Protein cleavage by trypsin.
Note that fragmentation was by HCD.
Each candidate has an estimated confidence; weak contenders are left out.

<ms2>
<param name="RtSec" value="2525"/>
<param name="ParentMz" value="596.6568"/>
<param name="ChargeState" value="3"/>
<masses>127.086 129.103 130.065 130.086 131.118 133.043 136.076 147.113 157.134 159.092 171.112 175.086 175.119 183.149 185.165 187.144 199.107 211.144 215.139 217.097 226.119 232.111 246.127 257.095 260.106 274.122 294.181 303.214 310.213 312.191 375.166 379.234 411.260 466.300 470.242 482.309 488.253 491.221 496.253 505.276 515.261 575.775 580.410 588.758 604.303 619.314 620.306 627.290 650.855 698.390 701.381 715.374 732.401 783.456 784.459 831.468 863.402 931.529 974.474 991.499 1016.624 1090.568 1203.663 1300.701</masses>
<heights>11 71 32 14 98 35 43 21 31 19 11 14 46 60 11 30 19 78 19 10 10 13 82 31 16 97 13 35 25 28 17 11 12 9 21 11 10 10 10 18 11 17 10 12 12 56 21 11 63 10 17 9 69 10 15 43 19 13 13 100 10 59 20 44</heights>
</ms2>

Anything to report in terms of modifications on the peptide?
Yes, report carbamidomethylation on C2 and carbamidomethylation on C8.

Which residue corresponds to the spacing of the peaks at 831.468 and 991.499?
The peaks are 160.031 apart, matching cysteine (C) with carbamidomethylation with residue mass 160.031.

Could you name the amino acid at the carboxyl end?
K (lysine).

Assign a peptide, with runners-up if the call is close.
LC[+57.0215]ITPLVC[+57.0215]VLNSDRK
Certainty: 99%
Runners-up: none

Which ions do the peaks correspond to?
991.499 = y(8), 274.122 = b(2), 246.127 = a(2), 211.144 = int(PL), 129.103 = y(1)-H2O, 732.401 = y(6), 650.855 = y(11)²⁺, 183.149 = int(PL-CO), 1090.568 = y(9), 619.314 = y(5), 1300.701 = y(11), 831.468 = y(7), 303.214 = y(2), 133.043 = Imm-C(cam), 187.144 = int(IT-CO), 312.191 = int(ITP), 310.213 = int(PLV), 470.242 = b(4)-H2O, 147.113 = y(1), 215.139 = int(IT), 199.107 = int(TP), 505.276 = y(4), 701.381 = y(12)²⁺, 260.106 = int(VC[+57.0215]), 130.086 = y(1)-NH3, 232.111 = int(VC[+57.0215]-CO), 294.181 = int(ITP-H2O), 974.474 = y(8)-NH3, 411.260 = int(TPLV), 171.112 = int(TP-CO), 488.253 = b(4), 496.253 = y(8)²⁺, 698.390 = b(6), 715.374 = y(6)-NH3

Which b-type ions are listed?
b2, b4 and b6.